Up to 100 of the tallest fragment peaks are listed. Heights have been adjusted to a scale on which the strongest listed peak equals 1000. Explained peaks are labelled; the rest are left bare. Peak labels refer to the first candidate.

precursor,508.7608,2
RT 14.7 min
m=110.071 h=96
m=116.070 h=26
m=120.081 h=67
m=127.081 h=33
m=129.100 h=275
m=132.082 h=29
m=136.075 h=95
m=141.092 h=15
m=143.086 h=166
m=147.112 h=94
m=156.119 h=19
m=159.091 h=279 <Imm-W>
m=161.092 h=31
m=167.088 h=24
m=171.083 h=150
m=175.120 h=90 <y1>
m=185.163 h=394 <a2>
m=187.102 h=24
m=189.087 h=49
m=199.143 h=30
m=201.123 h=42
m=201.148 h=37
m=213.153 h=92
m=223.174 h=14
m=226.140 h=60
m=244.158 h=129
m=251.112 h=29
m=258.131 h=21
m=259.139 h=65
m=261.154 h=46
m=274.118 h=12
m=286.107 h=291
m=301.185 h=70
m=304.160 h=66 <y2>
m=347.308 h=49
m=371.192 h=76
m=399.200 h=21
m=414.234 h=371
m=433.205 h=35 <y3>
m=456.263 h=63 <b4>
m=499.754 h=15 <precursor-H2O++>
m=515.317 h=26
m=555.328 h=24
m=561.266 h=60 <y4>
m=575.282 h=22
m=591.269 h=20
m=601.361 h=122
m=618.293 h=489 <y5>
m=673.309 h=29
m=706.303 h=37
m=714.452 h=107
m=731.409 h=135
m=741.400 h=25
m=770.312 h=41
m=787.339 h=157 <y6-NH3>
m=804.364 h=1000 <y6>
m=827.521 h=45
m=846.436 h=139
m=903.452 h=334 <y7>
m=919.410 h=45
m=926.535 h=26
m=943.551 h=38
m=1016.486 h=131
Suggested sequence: LVWGQEER
Confidence: 99%
Modified residues: none
Formula: C45H69N13O14
Theoretical neutral mass: 1015.5087 Da
Error: -1.6 ppm
Intensity explained: 45%
Backbone bonds with an ion: 7 of 7

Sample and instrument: Digestion of the proteins employed trypsin.